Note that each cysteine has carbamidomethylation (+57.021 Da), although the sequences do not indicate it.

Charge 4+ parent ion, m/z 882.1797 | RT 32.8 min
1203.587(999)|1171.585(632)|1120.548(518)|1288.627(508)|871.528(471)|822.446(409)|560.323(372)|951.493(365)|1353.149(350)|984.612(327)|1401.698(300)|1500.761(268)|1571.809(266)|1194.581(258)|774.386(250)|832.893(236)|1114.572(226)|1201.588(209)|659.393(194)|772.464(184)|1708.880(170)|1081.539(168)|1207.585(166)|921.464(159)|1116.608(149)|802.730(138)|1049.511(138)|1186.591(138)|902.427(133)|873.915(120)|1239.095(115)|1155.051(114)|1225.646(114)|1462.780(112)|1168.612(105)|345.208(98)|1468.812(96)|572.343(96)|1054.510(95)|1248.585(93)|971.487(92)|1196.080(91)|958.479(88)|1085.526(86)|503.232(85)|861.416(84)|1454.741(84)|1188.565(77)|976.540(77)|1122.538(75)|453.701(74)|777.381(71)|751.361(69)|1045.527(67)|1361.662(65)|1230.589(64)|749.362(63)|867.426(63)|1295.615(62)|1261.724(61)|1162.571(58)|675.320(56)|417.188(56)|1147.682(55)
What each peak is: y5 (560.323) | y6 (659.393) | y7 (822.446) | y8 (951.493) | y9 (1114.572) | y10 (1201.588) | y11 (1288.627) | y12 (1401.698) | y13 (1500.761) | y14 (1571.809) | y15 (1708.880) | y20^2 (1081.539) | y21^2 (1155.051) | y22^2 (1203.587) | y22^3 (802.730) | y23^2 (1239.095) | b7 (675.320) | b8 (774.386) | b9 (921.464) | b10 (1049.511) | b11 (1120.548) | y22-CH4SO^2 (1171.585) | y22-H2O^2 (1194.581) | y23-NH3^2 (1230.589)
Hits: {"GKGMVDSVFQAPM[+15.9949]GTGTHHAVLSSYEYVSQGLR": "99%"}
Modifications: oxidation on M13 | Chemical formula: C153H237N43O49S2 | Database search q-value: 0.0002 | Measured neutral mass: 3524.690 Da

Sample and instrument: The origin of the sample is Arabidopsis thaliana. Conditions of this sample: material: rosette leaf, StrepTactin affinity eluate. The proteins underwent trypsin digestion. Tandem mass spectra were obtained on Q Exactive.